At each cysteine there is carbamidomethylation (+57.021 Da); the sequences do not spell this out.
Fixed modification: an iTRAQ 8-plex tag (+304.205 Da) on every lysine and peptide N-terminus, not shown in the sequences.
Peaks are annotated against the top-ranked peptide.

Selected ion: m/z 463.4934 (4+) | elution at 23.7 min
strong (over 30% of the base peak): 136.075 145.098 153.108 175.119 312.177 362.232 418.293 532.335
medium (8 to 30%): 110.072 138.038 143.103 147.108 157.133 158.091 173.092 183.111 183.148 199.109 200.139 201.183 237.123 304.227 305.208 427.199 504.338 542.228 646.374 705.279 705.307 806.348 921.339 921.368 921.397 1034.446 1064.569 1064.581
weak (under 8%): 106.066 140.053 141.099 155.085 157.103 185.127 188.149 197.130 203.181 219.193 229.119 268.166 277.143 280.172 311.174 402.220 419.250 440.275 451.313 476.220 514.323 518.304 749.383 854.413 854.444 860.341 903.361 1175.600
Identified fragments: Imm-H at 110.072; Imm-Y at 136.075; internal-TA-CO at 145.098; internal-TA-H2O at 155.085; internal-AI-CO at 157.133; y1-NH3 at 158.091; internal-TA at 173.092; y1 at 175.119; internal-AI at 185.127; internal-ID at 229.119; whole tag at 305.208; y2 at 312.177; b1 at 418.293; y3 at 427.199; a2 at 504.338; b2-H2O at 514.323; b2 at 532.335; y4 at 542.228; y5 at 705.307; y6 at 806.348; y7-H2O at 903.361; y7 at 921.368; y8 at 1034.446
Peptide call: LNITAIDTYDDHR
P(correct): 0.99
PTMs: only the fixed ones; Backbone bonds with an ion: 10 of 12; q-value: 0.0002; Neutral mass: 1849.944 Da

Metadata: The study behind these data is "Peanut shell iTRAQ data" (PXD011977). Source species: Arachis hypogaea. Sample details: run type: fraction series; material: shell; extract: high-pH reversed-phase peptide fraction; itraq channels: mixed treatment conditions. The peptides result from digestion with trypsin. Mass spectrometer: TripleTOF 5600.